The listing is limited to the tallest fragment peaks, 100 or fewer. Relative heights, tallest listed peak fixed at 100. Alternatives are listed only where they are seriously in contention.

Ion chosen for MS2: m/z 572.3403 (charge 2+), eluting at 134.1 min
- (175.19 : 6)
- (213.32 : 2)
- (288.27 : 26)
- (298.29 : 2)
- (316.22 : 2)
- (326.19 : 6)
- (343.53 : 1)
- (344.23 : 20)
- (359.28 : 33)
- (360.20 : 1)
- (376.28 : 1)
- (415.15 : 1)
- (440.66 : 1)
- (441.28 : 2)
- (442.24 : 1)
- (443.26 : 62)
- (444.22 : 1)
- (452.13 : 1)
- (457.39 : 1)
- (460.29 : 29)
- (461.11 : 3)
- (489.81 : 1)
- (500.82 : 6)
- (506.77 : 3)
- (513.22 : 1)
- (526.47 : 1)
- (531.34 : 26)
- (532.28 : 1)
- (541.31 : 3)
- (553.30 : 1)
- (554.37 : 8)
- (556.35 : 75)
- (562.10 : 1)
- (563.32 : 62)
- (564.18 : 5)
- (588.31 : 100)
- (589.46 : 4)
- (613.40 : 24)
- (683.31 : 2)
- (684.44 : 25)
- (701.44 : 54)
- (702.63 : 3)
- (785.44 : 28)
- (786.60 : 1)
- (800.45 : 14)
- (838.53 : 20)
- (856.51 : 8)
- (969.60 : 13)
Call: [+42.0106]-TSLVLGATALR, high, 99%
Modified residues: acetylation on the N-terminus | Molecular formula: C50H90N14O16 | Calculated monoisotopic mass: 1142.6659 Da | Error: +0.1 ppm | Intensity explained: 94% | Bond coverage: 9 of 10 | Organism: Paratrimastix pyriformis | Observed mass: 1142.666 Da | Order taken from the database: S2-L3
Explained peaks: 175.19 [y1], 288.27 [y2], 359.28 [y3], 460.29 [y4], 531.34 [y5], 588.31 [y6], 701.44 [y7], 800.45 [y8], 500.82 [y10++], 344.23 [b3], 443.26 [b4], 556.35 [b5], 613.40 [b6], 684.44 [b7], 785.44 [b8], 856.51 [b9], 969.60 [b10], 683.31 [y7-H2O], 326.19 [b3-H2O], 838.53 [b9-H2O], 316.22 [a3], 563.32 [precursor-H2O++], 360.20 [y3 isotope], 444.22 [b4 isotope], 461.11 [y4 isotope], 532.28 [y5 isotope], 589.46 [y6 isotope], 702.63 [y7 isotope], 786.60 [b8 isotope]

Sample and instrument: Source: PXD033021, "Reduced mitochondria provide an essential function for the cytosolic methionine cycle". The sample was obtained from Paratrimastix pyriformis. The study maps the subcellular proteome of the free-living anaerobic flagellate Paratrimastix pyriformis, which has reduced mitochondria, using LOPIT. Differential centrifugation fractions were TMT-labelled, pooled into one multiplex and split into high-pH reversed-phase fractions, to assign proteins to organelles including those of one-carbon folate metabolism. The sample: material: cells; tmt channels: differential centrifugation subcellular fractions (LOPIT). Cleaved with trypsin. Fragment spectra were generated by CID and measured on Orbitrap Fusion. Fragments were measured at unit resolution, so match them within 0.5 m/z.